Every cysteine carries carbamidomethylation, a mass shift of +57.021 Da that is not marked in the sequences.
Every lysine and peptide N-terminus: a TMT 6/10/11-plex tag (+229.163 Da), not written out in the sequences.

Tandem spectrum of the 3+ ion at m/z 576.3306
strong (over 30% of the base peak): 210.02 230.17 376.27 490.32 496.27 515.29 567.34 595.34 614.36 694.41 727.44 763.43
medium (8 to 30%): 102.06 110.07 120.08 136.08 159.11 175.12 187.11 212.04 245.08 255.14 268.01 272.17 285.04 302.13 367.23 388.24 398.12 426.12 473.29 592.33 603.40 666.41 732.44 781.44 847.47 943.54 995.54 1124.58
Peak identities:
ion	m/z
E immonium	102.06
H immonium	110.07
int. VS-CO	159.11
int. VS	187.11
tag ion	230.17
int. DE	245.08
int. SVD	302.13
b1+	367.23
y1+	376.27
y2-NH3+	473.29
y2+	490.32
b2+	496.27
a3+	567.34
b3+	595.34
y3+	603.40
a4+	666.41
b4+	694.41
y4+	732.44
b5-H2O+	763.43
b5+	781.44
y5+	847.47
b7+	995.54
b8+	1124.58
Top candidate: HEVVSVDEINK (99%)
PTMs: only the fixed ones
Theoretical neutral mass: 1725.9667 Da
Mass error: +1.9 ppm
Bond coverage: 10 of 10
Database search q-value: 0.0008

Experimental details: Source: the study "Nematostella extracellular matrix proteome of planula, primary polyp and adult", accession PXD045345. Sample: Nematostella vectensis. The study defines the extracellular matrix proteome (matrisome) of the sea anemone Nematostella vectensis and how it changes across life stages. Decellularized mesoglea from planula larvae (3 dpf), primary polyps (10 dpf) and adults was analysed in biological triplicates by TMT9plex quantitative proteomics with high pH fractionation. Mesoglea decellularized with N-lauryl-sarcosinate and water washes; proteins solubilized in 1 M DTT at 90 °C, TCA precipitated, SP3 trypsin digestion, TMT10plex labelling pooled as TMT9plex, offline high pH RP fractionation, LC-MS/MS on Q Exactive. Sample details: material: decellularized mesoglea (extracellular matrix). The protein sample was treated with trypsin for digestion. Spectrometer: Q Exactive.